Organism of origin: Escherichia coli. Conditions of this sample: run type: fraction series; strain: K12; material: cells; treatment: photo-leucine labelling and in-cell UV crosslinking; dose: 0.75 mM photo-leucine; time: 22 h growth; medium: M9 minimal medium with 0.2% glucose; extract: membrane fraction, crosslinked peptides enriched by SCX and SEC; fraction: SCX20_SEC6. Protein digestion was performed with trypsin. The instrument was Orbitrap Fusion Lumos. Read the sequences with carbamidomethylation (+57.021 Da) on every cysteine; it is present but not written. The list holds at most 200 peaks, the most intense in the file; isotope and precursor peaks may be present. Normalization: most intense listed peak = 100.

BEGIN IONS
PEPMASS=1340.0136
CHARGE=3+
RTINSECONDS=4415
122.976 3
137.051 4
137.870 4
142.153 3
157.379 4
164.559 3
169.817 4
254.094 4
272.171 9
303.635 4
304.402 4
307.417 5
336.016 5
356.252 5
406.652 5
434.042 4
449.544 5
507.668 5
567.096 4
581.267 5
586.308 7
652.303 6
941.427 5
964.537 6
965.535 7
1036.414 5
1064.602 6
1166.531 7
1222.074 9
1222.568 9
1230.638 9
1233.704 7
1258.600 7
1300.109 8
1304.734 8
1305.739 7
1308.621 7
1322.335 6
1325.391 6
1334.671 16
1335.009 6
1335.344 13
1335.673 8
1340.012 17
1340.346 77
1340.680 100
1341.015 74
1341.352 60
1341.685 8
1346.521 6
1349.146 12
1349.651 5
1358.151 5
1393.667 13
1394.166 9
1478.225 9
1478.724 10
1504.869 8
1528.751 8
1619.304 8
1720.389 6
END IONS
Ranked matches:
1. GGTDLHALQQALDVEHLADDDDIATVAGLVISANGHIPR (60%)
Precursor neutral mass: 4017.019 Da
Peak annotations: 272.171 y2; 581.267 b6; 652.303 b7; 964.537 y9; 965.535 y9 13C; 1222.074 b23²⁺; 1222.568 b23²⁺ 13C; 1233.704 y12; 1304.734 y13; 1305.739 y13 13C; 1340.012 precursor³⁺; 1349.146 b26-NH3²⁺; 1349.651 b26-NH3²⁺ 13C; 1478.225 b29²⁺; 1478.724 b29²⁺ 13C; 1504.869 y15; 1619.304 b32-NH3²⁺